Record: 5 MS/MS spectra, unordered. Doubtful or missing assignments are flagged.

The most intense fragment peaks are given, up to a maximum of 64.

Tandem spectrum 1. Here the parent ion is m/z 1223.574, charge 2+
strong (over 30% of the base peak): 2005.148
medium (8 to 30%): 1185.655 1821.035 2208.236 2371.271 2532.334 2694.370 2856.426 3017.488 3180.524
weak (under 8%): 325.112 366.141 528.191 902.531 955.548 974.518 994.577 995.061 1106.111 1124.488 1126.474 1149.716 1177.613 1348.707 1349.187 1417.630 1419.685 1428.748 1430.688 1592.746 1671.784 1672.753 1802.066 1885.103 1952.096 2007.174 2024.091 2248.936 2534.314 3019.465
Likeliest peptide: no confident match

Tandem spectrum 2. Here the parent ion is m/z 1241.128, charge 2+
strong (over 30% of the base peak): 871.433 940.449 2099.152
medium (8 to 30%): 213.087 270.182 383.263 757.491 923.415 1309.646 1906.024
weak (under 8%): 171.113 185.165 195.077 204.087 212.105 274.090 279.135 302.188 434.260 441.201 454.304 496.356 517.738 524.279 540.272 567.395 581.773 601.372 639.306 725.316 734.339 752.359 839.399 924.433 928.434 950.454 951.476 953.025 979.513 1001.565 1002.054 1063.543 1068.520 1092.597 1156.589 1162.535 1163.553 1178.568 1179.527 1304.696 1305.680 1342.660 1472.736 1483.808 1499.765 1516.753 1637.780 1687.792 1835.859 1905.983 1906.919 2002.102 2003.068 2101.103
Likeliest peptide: no peptide assigned

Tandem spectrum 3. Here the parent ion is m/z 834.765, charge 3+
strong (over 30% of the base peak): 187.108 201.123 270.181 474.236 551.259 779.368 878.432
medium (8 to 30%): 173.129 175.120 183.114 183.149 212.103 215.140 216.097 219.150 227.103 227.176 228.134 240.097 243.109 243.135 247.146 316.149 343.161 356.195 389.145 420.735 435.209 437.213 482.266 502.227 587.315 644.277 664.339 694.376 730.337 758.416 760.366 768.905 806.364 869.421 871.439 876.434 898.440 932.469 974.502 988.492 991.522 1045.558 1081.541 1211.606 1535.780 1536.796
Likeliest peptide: unknown

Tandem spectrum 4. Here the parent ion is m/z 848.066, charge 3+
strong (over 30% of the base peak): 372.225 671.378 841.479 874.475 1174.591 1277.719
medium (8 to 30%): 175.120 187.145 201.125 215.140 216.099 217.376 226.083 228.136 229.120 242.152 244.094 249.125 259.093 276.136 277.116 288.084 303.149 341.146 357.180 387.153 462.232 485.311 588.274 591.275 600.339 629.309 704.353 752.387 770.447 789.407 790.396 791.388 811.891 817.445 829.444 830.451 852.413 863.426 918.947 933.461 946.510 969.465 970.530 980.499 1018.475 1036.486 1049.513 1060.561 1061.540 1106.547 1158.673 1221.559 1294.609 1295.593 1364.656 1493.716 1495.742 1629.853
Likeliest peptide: none found

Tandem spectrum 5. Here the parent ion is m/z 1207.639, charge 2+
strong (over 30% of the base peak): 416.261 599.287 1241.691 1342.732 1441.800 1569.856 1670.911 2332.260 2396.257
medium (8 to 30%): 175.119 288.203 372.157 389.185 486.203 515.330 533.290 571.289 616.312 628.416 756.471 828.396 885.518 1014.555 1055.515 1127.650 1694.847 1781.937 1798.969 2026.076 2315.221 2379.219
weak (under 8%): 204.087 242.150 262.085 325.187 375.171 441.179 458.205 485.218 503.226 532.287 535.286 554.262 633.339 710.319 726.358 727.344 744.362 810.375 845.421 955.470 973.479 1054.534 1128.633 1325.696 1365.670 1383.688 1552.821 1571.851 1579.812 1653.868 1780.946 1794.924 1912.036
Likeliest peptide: QLM[+15.9949]NLQTQVTNLEEQIVQLR
Match confidence: confident
PTMs: oxidation on M3 | Share of listed intensity explained: 79% | Source protein: Keratin 15 (krt15, B0UYS0) | Taxon: Danio rerio
Fragment ions: 175.119 y1; 288.203 y2; 416.261 y3; 515.330 y4; 628.416 y5; 756.471 y6; 885.518 y7; 1014.555 y8; 1127.650 y9; 1241.691 y10; 1342.732 y11; 1441.800 y12; 1569.856 y13; 1670.911 y14; 1798.969 y15; 1912.036 y16; 2026.076 y17; 242.150 b2; 389.185 b3; 503.226 b4; 616.312 b5; 744.362 b6; 845.421 b7; 973.479 b8; 1325.696 y11-NH3; 1552.821 y13-NH3; 1653.868 y14-NH3; 1780.946 y15-H2O; 1781.937 y15-NH3; 325.187 b3-CH4SO; 372.157 b3-NH3; 485.218 b4-H2O; 486.203 b4-NH3; 599.287 b5-NH3; 726.358 b6-H2O; 727.344 b6-NH3; 828.396 b7-NH3; 955.470 b8-H2O; 1054.534 b9-H2O; 1055.515 b9-NH3; 1383.688 b12-NH3; 262.085 internal M[+15.9949]N; 375.171 internal LM[+15.9949]N

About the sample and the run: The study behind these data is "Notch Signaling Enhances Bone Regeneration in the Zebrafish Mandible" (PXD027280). Source species: Danio rerio. The study asks how Notch signaling affects bone regeneration after mandibular injury in zebrafish, using pharmacological Notch inhibition and conditional transgenic Notch stimulation. Proteomics of the regenerating mandible tissue was used to examine how Notch shapes the metabolic landscape of the callus. The peptides come from proteins digested with trypsin. Mass spectrometer used: Q Exactive HF. Where isotope peaks gave a fragment's charge, it was converted to its singly charged m/z.